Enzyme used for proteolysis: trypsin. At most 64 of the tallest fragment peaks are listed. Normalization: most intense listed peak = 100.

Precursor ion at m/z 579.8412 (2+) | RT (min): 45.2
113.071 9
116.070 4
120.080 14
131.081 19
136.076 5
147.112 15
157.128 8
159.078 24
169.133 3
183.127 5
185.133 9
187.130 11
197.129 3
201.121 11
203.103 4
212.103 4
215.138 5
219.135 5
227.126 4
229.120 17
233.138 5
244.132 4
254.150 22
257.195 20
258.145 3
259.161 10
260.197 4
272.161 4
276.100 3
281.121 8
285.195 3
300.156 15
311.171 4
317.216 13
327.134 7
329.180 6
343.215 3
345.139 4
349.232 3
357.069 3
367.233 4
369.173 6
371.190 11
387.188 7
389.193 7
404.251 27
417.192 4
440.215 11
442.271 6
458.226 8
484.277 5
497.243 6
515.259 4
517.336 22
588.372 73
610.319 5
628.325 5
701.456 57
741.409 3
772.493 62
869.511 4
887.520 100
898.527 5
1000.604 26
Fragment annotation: [(147.112, "y1 +K"), (260.197, "y2 +I"), (317.216, "y3 +G"), (404.251, "y4 +S"), (517.336, "y5 +L"), (588.372, "y6 +A"), (701.456, "y7 +I"), (772.493, "y8 +A"), (887.520, "y9 +D"), (1000.604, "y10 +L"), (159.078, "b2 +GT"), (272.161, "b3 +L"), (387.188, "b4 +D"), (458.226, "b5 +A"), (869.511, "y9-H2O"), (254.150, "b3-H2O"), (369.173, "b4-H2O"), (440.215, "b5-H2O"), (131.081, "a2"), (197.129, "internal-TL-H2O"), (215.138, "internal-TL"), (229.120, "internal-LD"), (258.145, "internal-LSG"), (300.156, "internal-LDA"), (329.180, "internal-ALSG"), (371.190, "internal-DAIA")]
Candidate sequences:
* GTLDAIALSGIK (confidence 0.99)
Modifications: none; Calculated mass: 1157.6656 Da; Precursor error: +1.9 ppm; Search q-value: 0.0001; Residues the ladder does not order: G1-T2